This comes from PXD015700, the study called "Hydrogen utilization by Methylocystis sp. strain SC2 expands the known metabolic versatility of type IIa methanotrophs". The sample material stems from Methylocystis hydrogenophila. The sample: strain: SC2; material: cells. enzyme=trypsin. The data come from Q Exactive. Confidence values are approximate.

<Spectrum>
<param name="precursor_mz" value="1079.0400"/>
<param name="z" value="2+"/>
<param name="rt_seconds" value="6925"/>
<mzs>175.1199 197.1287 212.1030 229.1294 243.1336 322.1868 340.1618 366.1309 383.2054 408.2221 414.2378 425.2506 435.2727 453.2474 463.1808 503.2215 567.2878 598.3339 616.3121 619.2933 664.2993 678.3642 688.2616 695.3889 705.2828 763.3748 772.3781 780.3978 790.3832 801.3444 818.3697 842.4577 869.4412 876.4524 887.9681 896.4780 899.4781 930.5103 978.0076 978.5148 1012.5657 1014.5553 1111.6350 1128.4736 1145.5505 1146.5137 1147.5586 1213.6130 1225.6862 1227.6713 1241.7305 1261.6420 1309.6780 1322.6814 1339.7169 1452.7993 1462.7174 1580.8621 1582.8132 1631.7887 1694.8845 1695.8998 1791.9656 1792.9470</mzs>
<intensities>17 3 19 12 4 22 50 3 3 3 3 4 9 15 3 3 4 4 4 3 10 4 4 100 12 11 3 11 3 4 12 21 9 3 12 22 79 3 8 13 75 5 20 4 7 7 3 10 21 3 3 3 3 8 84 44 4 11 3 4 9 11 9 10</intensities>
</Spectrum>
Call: SDYPNQINNVLGFPYIFR [near certain]
Mods: none; Formula: C101H145N25O28; Precursor error: -1.7 ppm; Precursor neutral mass: 2156.065 Da; Residues the ladder does not order: S1-D2
Interpreted peaks: y1 (175.1199) | y2 (322.1868) | y3 (435.2727) | y4 (598.3339) | y5 (695.3889) | y6 (842.4577) | y7 (899.4781) | y8 (1012.5657) | y9 (1111.6350) | y10 (1225.6862) | y11 (1339.7169) | y12 (1452.7993) | y13 (1580.8621) | y14 (1694.8845) | y15 (1791.9656) | y15(2+) (896.4780) | y16(2+) (978.0076) | b3 (366.1309) | b4 (463.1808) | b6 (705.2828) | b7 (818.3697) | b13 (1462.7174) | y5-NH3 (678.3642) | y11-NH3 (1322.6814) | y15-NH3(2+) (887.9681) | b6-NH3 (688.2616) | b7-NH3 (801.3444) | internal PN (212.1030) | internal PNQ (340.1618) | internal PNQI (453.2474) | internal PNQIN (567.2878) | y16(2+) 13C (978.5148) | y14 13C (1695.8998)